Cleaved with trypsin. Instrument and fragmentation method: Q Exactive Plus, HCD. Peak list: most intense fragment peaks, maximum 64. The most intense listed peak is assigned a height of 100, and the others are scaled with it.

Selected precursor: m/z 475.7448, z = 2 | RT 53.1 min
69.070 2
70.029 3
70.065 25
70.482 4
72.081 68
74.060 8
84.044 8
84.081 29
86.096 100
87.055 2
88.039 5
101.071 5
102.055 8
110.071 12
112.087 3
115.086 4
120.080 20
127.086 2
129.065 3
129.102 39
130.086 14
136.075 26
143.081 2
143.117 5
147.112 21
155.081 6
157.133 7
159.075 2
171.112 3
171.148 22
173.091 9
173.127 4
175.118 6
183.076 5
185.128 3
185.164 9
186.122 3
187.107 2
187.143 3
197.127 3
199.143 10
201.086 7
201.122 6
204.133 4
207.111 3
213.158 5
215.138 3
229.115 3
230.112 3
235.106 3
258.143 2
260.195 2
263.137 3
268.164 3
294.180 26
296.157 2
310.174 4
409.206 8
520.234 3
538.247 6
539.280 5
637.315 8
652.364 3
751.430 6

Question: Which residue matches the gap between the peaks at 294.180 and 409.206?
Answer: The spacing of 115.026 matches asparagine (N) with deamidation, whose residue mass is 115.027.

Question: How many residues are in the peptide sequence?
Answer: 8 residues.

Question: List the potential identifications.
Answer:
1. EAIVEN(+0.98)FK	99%

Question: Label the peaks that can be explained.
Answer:
ion	m/z
y(1)	147.112
y(2)	294.180
y(3)	409.206
y(4)	538.247
y(5)	637.315
b(2)	201.086
y(1)-H2O	129.102
y(1)-NH3	130.086
y(4)-H2O	520.234
b(2)-H2O	183.076
b(3)-H2O	296.157
a(1)	102.055
a(2)	173.091
AI-CO internal	157.133
AI internal	185.128
IV-CO internal	185.164
VE-CO internal	201.122
IV internal	213.158
VE internal	229.115
immonium V	72.081
immonium E-H2O	84.044
immonium K-NH3	84.081
immonium L/I	86.096
immonium F	120.080

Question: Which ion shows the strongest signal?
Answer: The peak at m/z 86.096 comes from immonium L/I, that is, the immonium ion of leucine or isoleucine.

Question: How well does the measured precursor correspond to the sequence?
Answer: By calculation the m/z is 475.7451, which means an error of -0.6 ppm.